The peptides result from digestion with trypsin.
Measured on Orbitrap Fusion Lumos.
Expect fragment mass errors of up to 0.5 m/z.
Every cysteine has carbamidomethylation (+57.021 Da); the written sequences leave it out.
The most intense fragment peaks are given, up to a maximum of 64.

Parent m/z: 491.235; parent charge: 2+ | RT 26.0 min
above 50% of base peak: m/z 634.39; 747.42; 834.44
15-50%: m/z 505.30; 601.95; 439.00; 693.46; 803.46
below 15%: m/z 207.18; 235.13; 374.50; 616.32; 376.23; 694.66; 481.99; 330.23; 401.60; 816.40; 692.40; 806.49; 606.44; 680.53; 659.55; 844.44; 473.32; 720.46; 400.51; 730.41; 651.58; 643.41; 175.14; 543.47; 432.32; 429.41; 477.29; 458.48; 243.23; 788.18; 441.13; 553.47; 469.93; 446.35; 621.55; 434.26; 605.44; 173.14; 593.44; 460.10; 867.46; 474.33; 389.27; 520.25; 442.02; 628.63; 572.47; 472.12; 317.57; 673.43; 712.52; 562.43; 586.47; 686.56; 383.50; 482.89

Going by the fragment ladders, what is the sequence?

The 2+ precursor ion, m/z 491.235, has neutral mass 980.455 Da.

In the y series, reading runs from the C-terminus and begins at water plus a proton (19.018):
y1 175.14: +156.12 = R
y3 376.23: +201.09 = possibly N + S
y4 505.30: +129.07 = E
y5 634.39: +129.09 = E
y6 747.42: +113.03 = L/I
y7 834.44: +87.02 = S
Last y ion to MH+: 147.02 = F

b series, N-terminal residue first, counted from a proton (1.007):
b2 235.13: +234.12 = possibly A + Y, or F + S, or H + P, or M(+15.99) + S
b4 477.29: +242.16 = possibly E + L/I, or K/Q + N
b5 606.44: +129.15 = E
b6 693.46: +87.02 = S
The whole peptide (MH+ - H2O) lies 269.99 above the last b ion, matching possibly N + R

Between the cleavages of b 693.46 and y 175.14, by the precursor mass: 113.87 = N

Result: FSIEESNR, 980.456 Da (calculated). These steps cannot tell L from I.

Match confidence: 99%
Assignments: 175.14 -> y1 | 207.18 -> a2 | 235.13 -> b2 | 330.23 -> b3-H2O | 374.50 -> y6^2 | 376.23 -> y3 | 477.29 -> b4 | 505.30 -> y4 | 606.44 -> b5 | 616.32 -> y5-H2O | 634.39 -> y5 | 693.46 -> b6 | 730.41 -> y6-NH3 | 747.42 -> y6 | 816.40 -> y7-H2O | 834.44 -> y7